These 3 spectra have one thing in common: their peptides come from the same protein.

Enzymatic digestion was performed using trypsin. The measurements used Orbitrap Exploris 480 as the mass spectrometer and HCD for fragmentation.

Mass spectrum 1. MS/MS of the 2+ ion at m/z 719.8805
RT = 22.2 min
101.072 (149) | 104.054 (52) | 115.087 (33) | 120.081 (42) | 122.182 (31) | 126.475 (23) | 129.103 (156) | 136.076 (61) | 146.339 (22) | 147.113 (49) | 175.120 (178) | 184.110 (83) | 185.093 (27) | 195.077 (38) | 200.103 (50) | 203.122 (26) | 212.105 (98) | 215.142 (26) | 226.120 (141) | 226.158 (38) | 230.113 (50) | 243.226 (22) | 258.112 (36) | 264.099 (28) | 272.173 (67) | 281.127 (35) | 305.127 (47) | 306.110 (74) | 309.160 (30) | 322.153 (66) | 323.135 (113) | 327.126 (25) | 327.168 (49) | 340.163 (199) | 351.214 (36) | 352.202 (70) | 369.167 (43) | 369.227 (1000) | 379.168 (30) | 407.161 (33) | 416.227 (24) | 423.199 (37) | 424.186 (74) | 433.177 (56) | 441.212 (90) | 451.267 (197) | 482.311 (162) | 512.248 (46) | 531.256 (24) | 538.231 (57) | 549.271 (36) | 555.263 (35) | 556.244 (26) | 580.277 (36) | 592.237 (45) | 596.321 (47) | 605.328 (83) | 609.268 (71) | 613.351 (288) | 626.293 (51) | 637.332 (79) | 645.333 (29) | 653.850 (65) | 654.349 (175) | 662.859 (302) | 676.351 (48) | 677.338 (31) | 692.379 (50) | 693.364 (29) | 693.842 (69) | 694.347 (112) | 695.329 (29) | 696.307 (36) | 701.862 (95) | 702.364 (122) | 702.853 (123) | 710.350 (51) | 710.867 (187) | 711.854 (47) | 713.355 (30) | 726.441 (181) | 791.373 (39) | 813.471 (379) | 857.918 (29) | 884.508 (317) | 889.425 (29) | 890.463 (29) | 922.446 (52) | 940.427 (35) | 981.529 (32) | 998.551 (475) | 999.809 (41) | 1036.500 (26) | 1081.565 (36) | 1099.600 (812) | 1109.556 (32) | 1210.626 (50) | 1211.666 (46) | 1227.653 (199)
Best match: NPQTNASIMLPPR - 99%
Marked peaks:
175.12,y1
272.17,y2
369.23,y3
482.31,y4
613.35,y5
726.44,y6
813.47,y7
884.51,y8
998.55,y9
1099.60,y10
1227.65,y11
662.86,y12^2+
212.11,b2
340.16,b3
441.21,b4
626.29,b6
351.21,y3-18
352.20,y3-17
596.32,y5-17
981.53,y9-17
1210.63,y11-17
605.33,y11-18^2+
653.85,y12-18^2+
654.35,y12-17^2+
195.08,b2-17
322.15,b3-18
323.14,b3-17
423.20,b4-18
424.19,b4-17
538.23,b5-17
609.27,b6-17
940.43,b9-17
184.11,a2
226.12,int(PQ)
230.11,int(QT)
309.16,int(PQT-18)
327.17,int(PQT)
512.25,int(PQTNA)
101.07,Imm-Q
104.05,Imm-M

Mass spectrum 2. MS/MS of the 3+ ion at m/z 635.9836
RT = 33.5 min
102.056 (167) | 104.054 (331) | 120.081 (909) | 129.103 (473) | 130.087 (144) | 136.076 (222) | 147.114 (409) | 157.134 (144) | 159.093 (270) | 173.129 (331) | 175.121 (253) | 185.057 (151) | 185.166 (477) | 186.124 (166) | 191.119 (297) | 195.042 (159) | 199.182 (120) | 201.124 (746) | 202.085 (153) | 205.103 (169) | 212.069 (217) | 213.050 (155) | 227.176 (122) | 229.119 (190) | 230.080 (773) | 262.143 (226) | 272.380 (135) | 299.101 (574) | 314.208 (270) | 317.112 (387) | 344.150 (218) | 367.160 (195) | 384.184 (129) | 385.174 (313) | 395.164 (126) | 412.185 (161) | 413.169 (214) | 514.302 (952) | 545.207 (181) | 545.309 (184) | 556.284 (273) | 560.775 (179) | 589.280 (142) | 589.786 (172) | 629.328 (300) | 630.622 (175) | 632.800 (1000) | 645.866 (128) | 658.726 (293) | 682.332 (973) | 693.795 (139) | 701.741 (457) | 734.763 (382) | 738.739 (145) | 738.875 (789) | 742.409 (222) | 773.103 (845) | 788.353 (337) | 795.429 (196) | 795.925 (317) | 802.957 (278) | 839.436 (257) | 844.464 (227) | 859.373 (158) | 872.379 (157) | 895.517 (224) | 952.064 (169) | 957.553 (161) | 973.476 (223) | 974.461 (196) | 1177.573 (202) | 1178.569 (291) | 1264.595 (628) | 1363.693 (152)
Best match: DNSLLVSGFGKFESYDK - 99%
Marked peaks:
147.11,y1
262.14,y2
788.35,y6
973.48,y8
560.78,y9^2+
1177.57,y10
589.28,y10^2+
1264.60,y11
632.80,y11^2+
682.33,y12^2+
738.88,y13^2+
795.43,y14^2+
230.08,b2
317.11,b3
129.10,y1-18
130.09,y1-17
212.07,b2-18
213.05,b2-17
299.10,b3-18
412.19,b4-18
413.17,b4-17
202.09,a2
173.13,int(SL-28)
186.12,int(GK)
199.18,int(LL-28)
201.12,int(SL)
227.18,int(LL)
314.21,int(SLL)
102.06,Imm-E
120.08,Imm-F
136.08,Imm-Y
589.79,y10^2+ iso1
795.93,y14^2+ iso1
1178.57,y10 iso1

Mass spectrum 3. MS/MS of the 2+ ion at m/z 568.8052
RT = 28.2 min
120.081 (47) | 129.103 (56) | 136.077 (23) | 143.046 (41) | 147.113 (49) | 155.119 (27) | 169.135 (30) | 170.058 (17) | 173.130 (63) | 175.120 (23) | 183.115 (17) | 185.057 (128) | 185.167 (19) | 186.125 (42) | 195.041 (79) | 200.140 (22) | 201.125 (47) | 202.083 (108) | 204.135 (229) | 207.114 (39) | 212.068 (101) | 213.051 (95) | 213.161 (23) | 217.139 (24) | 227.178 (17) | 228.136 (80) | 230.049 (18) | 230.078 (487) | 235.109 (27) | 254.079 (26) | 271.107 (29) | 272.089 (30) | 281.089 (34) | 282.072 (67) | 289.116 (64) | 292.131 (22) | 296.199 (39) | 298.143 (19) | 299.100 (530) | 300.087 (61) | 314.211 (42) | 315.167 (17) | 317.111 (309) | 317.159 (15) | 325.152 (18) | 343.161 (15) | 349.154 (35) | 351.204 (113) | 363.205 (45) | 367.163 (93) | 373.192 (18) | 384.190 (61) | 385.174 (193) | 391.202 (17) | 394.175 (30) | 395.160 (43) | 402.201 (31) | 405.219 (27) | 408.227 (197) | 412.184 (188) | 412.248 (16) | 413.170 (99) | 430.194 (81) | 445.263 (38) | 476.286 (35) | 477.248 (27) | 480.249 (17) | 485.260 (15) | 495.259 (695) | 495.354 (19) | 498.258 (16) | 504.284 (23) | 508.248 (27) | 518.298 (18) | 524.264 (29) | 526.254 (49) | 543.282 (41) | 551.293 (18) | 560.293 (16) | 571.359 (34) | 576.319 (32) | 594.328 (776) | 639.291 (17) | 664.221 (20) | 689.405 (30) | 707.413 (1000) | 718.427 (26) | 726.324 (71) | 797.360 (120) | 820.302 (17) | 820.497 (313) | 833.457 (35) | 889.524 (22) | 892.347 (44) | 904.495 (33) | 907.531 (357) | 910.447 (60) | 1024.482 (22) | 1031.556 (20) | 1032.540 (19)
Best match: DNSLLVSGFGK - 99%
Marked peaks:
147.11,y1
204.14,y2
351.20,y3
408.23,y4
495.26,y5
594.33,y6
707.41,y7
820.50,y8
907.53,y9
230.08,b2
317.11,b3
430.19,b4
543.28,b5
129.10,y1-18
186.13,y2-18
391.20,y4-17
477.25,y5-18
576.32,y6-18
689.41,y7-18
889.52,y9-18
445.26,y9-18^2+
212.07,b2-18
213.05,b2-17
299.10,b3-18
300.09,b3-17
412.18,b4-18
413.17,b4-17
526.25,b5-17
202.08,a2
289.12,a3
402.20,a4
560.29,prec-17^2+
173.13,int(SL-28)
183.12,int(SL-18)
185.17,int(LV-28)
201.13,int(SL)
213.16,int(LV)
227.18,int(LL)
292.13,int(SGF)
296.20,int(SLL-18)
314.21,int(SLL)
315.17,int(NSL)
349.15,int(SGFG)
120.08,Imm-F
Probably mixed in: AYADFPSIVR (2+, m/z 569.80): y1 175.12, b2 235.11, y5 571.36, y6 718.43, y7 833.46, y8 904.50

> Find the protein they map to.
Integration host factor subunit alpha (C3Y92_00740, A0A4P6HFG9, Solidesulfovibrio carbinolicus).

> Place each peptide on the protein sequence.
DNSLLVSGFGK (44-54), DNSLLVSGFGKFESYDK (44-60), NPQTNASIMLPPR (67-79).

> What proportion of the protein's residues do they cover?
In residues: 30 of 100, or 30%.